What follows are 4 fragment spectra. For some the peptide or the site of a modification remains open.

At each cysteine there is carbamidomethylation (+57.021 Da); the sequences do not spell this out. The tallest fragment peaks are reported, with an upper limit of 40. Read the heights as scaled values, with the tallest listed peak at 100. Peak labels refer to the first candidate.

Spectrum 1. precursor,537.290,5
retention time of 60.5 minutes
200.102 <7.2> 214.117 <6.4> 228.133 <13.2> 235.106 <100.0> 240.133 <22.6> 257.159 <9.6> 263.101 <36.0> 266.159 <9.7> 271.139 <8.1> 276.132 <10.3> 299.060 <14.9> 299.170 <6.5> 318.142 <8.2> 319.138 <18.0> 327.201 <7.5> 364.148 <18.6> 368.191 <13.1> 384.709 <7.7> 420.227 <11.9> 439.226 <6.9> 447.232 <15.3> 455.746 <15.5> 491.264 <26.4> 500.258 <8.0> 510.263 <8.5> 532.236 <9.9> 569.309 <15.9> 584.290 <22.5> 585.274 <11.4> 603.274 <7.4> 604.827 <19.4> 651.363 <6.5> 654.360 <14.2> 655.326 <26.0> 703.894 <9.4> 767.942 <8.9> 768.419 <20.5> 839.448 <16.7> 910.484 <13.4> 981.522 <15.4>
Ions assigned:
319.138: y2+ +YH
447.232: y3+ +K
584.290: y4+ +H
655.326: y5+ +A
384.709: y6++ +L
839.448: y7+ +A
420.227: y7++
910.484: y8+ +A
455.746: y8++
981.522: y9+ +A
491.264: y9++
569.309: y11++ +GV
604.827: y12++ +A
654.360: y13++ +V
703.894: y14++ +V
767.942: y15++ +K
651.363: y19+++
263.101: b2+ +DF
364.148: b3+ +T
532.236: b5+ +PA
603.274: b6+ +A
235.106: a2+
200.102: internal AQ
214.117: internal AAA
228.133: internal VAG
240.133: internal PAA
257.159: internal QK
266.159: internal HK
271.139: internal AAQ
276.132: internal FQ
299.170: internal AGVA
327.201: internal VVAG
368.191: internal PAAQ
439.226: internal PAAQA
500.258: internal AHKY
510.263: internal PAAQAA
First choice: DFTPAAQAAFQKVVAGVAAALAHKYH (confidence 99%)
Molecular formula: C124H188N34O33

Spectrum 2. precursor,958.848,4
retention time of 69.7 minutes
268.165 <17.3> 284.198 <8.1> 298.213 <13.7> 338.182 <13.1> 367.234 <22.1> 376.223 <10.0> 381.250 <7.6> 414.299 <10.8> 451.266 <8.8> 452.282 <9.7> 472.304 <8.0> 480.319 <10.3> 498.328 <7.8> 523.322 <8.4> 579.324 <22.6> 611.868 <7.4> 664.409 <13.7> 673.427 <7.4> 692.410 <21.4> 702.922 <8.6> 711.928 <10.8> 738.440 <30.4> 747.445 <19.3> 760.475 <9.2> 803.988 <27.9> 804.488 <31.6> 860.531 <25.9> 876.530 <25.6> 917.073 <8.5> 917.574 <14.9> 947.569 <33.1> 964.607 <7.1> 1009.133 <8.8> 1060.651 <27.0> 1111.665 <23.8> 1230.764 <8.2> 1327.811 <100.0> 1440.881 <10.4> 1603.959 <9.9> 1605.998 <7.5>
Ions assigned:
338.182: y2+ +YR
451.266: y3+ +L
579.324: y4+ +Q
692.410: y5+ +L
876.530: y7+ +AI
947.569: y8+ +A
1060.651: y9+ +L
1230.764: y11+ +GI
1327.811: y12+ +P
664.409: y12++
1603.959: y14+ +YL
298.213: b3+ +LAI
498.328: b5+ +SI
1111.665: b10+
711.928: b13++ +PIT
747.445: b14++ +A
803.988: b15++ +L
860.531: b16++ +I
917.073: b17++ +L
1009.133: b19++ +LA
367.234: b4-H2O+
480.319: b5-H2O+
702.922: b13-H2O++
738.440: b14-H2O++
268.165: internal LPG
284.198: internal ALV
376.223: internal LVY
381.250: internal LPGI
523.322: internal PGILAA
804.488: b15++ isotope
917.574: b17++ isotope
First choice: LAISIPNRVFPITALILLALVYLPGILAAILQLYR (confidence 99%)
Molecular formula: C187H311N43O42

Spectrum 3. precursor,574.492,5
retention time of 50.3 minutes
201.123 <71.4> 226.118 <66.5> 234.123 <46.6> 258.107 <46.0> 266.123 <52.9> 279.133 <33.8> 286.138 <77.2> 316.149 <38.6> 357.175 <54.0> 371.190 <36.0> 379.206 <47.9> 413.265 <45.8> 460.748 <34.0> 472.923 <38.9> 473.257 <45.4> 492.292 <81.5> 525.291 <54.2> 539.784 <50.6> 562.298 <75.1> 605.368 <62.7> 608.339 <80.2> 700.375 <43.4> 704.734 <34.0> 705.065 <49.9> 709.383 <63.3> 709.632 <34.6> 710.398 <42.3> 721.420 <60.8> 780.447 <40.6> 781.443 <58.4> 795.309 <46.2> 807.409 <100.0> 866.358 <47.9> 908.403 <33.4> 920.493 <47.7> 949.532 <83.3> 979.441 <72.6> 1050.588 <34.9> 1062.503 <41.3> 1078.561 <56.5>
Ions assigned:
525.291: y5+
710.398: y7+ +GK
781.443: y8+ +A
562.298: y11++ +NEV
700.375: y13++ +YL
1062.503: b10+
First choice: DGTTRTTSLELFM[Oxidation]YLNEVAGKHGVGR (confidence 60%); or other (confidence 40%)

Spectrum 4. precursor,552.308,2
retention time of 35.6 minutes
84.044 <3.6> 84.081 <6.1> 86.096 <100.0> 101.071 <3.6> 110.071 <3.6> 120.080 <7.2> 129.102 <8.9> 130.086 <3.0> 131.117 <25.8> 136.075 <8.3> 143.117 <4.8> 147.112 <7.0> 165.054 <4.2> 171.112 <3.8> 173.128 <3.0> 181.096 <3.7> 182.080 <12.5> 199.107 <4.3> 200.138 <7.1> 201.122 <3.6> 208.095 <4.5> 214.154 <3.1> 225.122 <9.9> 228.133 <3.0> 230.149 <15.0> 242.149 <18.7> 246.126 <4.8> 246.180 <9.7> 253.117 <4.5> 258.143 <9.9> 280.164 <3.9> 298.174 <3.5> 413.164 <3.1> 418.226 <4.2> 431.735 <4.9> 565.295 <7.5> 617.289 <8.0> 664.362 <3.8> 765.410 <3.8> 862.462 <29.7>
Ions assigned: no assignments
First choice: no reliable match

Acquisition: The proteins were cleaved with trypsin. Fragmentation was done with HCD.